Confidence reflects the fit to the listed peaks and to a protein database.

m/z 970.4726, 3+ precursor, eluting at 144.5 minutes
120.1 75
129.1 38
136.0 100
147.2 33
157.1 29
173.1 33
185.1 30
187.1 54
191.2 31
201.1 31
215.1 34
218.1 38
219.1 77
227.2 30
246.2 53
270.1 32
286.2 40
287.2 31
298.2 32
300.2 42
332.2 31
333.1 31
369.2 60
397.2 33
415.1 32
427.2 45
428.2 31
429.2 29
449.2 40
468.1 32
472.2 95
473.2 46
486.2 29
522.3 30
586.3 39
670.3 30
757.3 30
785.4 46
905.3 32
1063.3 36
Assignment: HGYQEGIALDVNGYISEGAGENLFEVK (fairly high)
Modified residues: none
Calculated mass: 2908.3879 Da
Bond coverage: 5 of 26
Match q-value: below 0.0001
Measured neutral mass: 2908.396 Da
What each peak is:
147.2: y1
246.2: y2
522.3: y4
486.2: b4
785.4: b7
129.1: y1-H2O
1063.3: y20 2+ or y10
120.1: F immonium
136.0: Y immonium

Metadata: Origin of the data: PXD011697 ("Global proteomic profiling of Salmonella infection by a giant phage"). Source organism: Salmonella phage SPN3US. Sample conditions: material: cells; medium: M9CA medium with glucose. The enzyme used for digestion was trypsin. Data acquired on Orbitrap Fusion Lumos. Expect fragment mass errors of up to 0.5 m/z.